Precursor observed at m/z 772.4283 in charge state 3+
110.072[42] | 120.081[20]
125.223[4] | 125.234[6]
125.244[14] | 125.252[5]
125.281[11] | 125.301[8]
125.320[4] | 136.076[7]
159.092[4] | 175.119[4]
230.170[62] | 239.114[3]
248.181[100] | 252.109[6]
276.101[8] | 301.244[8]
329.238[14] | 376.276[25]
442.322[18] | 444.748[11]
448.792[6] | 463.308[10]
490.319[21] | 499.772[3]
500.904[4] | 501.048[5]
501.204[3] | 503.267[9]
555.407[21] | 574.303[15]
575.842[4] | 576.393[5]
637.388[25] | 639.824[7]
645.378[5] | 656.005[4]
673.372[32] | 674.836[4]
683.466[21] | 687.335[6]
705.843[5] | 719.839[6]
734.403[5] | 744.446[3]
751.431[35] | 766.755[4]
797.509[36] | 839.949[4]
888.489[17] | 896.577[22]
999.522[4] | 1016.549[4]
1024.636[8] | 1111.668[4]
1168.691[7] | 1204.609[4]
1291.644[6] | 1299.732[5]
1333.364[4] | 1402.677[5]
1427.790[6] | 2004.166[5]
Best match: (tmt)-VLLQNVQSGMQHNFNK(tmt)
Probability: 0.99
Next best: none close
PTMs: a TMT 6/10/11-plex tag on the N-terminus and a TMT 6/10/11-plex tag on K16; Elemental formula: C96[13C]8H169N27[15N]2O28S; Precursor mass error: +0.4 ppm; Bond coverage: 15 of 15; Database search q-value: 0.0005; Organism: Gadus morhua
Assigned peaks:
* 376.28 = y1
* 490.32 = y2
* 637.39 = y3
* 751.43 = y4
* 888.49 = y5
* 444.75 = y5^2+
* 1016.55 = y6
* 574.30 = y7^2+
* 1204.61 = y8
* 1291.64 = y9
* 329.24 = b1
* 442.32 = b2
* 555.41 = b3
* 683.47 = b4
* 797.51 = b5
* 896.58 = b6
* 1024.64 = b7
* 1111.67 = b8
* 1168.69 = b9
* 1299.73 = b10
* 1427.79 = b11
* 839.95 = b13^2+
* 734.40 = y4-NH3
* 999.52 = y6-NH3
* 1402.68 = y10-NH3
* 301.24 = a1
* 766.76 = prec-NH3^3+
* 252.11 = int HN
* 276.10 = int SGM
* 110.07 = immonium H
* 120.08 = immonium F
* 230.17 = whole tag

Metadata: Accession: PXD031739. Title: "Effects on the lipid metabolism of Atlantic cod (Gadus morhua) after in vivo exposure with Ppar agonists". Derived from Gadus morhua. Juvenile male Atlantic cod were injected with the Ppar agonists WY-14,643 or GW501516 at low and high dose, or with solvent control. Liver proteomics with TMT 10-plex labelling was used to study effects on lipid metabolism. Protease for the digest: trypsin. Mass spectrometer: Q Exactive. Fragmentation method: HCD.